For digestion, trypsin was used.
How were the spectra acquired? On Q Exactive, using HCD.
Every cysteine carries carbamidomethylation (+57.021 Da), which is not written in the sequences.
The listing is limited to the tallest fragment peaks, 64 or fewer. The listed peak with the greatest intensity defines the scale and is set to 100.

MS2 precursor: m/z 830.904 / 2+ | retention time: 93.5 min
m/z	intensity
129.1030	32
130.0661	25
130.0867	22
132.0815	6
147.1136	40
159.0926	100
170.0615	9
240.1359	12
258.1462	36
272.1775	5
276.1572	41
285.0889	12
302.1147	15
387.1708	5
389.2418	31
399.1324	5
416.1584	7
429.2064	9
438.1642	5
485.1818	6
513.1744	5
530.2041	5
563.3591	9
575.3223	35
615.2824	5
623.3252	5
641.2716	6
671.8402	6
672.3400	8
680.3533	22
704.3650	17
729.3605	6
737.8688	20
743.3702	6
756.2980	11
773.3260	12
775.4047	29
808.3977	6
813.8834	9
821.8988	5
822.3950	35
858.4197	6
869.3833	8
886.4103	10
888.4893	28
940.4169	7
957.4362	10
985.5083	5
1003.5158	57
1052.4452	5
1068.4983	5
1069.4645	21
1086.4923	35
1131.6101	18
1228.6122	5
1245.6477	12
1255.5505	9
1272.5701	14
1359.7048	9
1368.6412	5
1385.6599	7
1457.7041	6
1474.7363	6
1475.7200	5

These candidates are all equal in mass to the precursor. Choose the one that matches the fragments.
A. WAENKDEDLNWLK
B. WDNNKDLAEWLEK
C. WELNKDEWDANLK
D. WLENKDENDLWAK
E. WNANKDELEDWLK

The answer is B, WDNNKDLAEWLEK.

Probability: 99%
Peak labels: y1 (147.1136), y2 (276.1572), y3 (389.2418), y4 (575.3223), y5 (704.3650), y6 (775.4047), y7 (888.4893), y8 (1003.5158), y9 (1131.6101), y10 (1245.6477), y10++ (623.3252), y11 (1359.7048), y11++ (680.3533), y12 (1474.7363), y12++ (737.8688), b2 (302.1147), b3 (416.1584), b4 (530.2041), b6 (773.3260), b6++ (387.1708), b7 (886.4103), b9 (1086.4923), b10 (1272.5701), b11 (1385.6599), y1-H2O (129.1030), y1-NH3 (130.0867), y2-H2O (258.1462), y8-H2O (985.5083), y11-NH3++ (671.8402), y12-NH3 (1457.7041), y12-NH3++ (729.3605), b3-NH3 (399.1324), b4-NH3 (513.1744), b5-NH3 (641.2716), b6-NH3 (756.2980), b7-NH3 (869.3833), b8-NH3 (940.4169), b9-NH3 (1069.4645), b10-NH3 (1255.5505), b11-NH3 (1368.6412), a7 (858.4197), p-H2O++ (821.8988), p-NH3++ (822.3950), Imm-W (159.0926), y11-NH3++ isotope (672.3400)